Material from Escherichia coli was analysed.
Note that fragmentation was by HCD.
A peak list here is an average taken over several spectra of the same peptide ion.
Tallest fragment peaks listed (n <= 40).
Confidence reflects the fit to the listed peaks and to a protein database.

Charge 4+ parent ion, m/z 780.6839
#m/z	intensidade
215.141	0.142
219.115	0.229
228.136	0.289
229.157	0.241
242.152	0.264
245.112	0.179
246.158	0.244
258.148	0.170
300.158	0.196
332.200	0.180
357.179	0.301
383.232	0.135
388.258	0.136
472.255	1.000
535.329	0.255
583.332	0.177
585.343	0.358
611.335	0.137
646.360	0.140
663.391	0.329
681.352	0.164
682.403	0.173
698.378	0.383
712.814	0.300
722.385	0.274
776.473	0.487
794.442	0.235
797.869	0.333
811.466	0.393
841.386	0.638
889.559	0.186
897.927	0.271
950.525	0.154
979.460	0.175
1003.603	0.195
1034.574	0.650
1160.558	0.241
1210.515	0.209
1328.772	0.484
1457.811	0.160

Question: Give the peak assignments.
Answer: 228.136 [b(2)]; 242.152 [internal-LQ]; 258.148 [y(2)-NH3]; 332.200 [y(5)++]; 357.179 [b(3)]; 388.258 [y(3)]; 535.329 [y(4)]; 611.335 [internal-PAWQK]; 646.360 [y(5)-NH3]; 663.391 [y(5)]; 681.352 [b(6)-NH3]; 698.378 [b(6)]; 776.473 [y(6)]; 794.442 [b(7)-NH3]; 811.466 [b(7)]; 889.559 [y(7)]; 950.525 [y(15)++]; 1003.603 [y(8)]; 1034.574 [y(17)++]; 1328.772 [y(11)]; 1457.811 [y(12)]

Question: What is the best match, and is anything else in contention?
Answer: LNEVIELLQPAWQKEPDLNLLQFLQK
Reliability: very high
Competing matches: none

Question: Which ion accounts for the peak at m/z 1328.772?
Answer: m/z 1328.772 = y(11); the last 11 residues (PDLNLLQFLQK), charge 1+.